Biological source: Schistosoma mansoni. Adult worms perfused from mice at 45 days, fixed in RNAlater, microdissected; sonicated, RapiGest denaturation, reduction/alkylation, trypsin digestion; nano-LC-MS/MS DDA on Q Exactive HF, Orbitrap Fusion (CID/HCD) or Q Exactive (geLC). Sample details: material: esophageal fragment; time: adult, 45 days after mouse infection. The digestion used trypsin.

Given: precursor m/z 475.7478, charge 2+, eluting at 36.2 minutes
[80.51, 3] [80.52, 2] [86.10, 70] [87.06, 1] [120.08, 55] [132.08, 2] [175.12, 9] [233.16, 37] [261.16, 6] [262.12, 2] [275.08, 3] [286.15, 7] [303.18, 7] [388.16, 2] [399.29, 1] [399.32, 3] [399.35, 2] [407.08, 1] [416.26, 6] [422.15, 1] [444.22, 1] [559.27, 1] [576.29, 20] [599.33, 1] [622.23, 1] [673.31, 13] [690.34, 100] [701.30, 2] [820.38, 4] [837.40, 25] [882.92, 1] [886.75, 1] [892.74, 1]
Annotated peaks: y1 175.12; y2 303.18; y3 416.26; y4 576.29; y5 690.34; y6 837.40; b2 261.16; y2-17 286.15; y4-17 559.27; y5-17 673.31; y6-17 820.38; a2 233.16; internal FN 262.12; internal NC(cam) 275.08; internal NC(cam)I 388.16; internal FNC(cam) 422.15; Imm-L/I 86.10; Imm-N 87.06; Imm-F 120.08
Candidate peptides:
#1 LFNC(cam)IQR: secure
Mods: carbamidomethylation on C4; Formula: C41H67N13O11S; Monoisotopic mass: 949.4804 Da; Error: +0.7 ppm; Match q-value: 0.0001; Organism: Schistosoma mansoni; Precursor neutral mass: 949.481 Da; Stretches of unproven order: none